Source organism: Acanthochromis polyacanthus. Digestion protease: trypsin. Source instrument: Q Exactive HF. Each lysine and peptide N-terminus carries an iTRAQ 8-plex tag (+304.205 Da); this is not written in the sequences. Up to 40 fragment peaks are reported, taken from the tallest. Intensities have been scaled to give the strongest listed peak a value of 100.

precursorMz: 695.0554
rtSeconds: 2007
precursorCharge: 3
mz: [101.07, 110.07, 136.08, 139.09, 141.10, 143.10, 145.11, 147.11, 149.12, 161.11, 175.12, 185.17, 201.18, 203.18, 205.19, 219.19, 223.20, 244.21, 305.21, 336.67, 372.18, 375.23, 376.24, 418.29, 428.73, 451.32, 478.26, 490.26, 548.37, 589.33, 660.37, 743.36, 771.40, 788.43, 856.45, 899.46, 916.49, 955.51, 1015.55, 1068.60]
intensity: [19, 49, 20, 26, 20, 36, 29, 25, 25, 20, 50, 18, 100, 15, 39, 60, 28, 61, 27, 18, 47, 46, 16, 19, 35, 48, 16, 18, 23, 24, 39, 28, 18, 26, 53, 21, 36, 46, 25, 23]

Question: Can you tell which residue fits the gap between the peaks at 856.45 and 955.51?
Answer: They sit 99.06 apart, and that matches valine (V) (residue mass 99.07).

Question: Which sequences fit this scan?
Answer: HDDALVLVQQAVDLSR
Est. probability: 0.99

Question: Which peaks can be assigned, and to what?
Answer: 101.07: imm(Q) | 110.07: imm(H) | 175.12: y1 | 305.21: tag ion | 336.67: b3 2+ | 372.18: b4 2+ | 375.23: y3 | 428.73: b5 2+ | 478.26: b6 2+ | 490.26: y4 | 589.33: y5 | 660.37: y6 | 743.36: b4 | 771.40: y7-NH3 | 788.43: y7 | 856.45: b5 | 899.46: y8-NH3 | 916.49: y8 | 955.51: b6 | 1015.55: y9 | 1068.60: b7

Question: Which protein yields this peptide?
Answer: Tetratricopeptide repeat domain 19 (A0A3Q1G224), residues 373 to 388.

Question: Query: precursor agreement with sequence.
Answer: theoretical_mz=695.0532; error=+3.2 ppm.

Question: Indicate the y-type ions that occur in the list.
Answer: y1, y3, y4, y5, y6, y7, y8 and y9.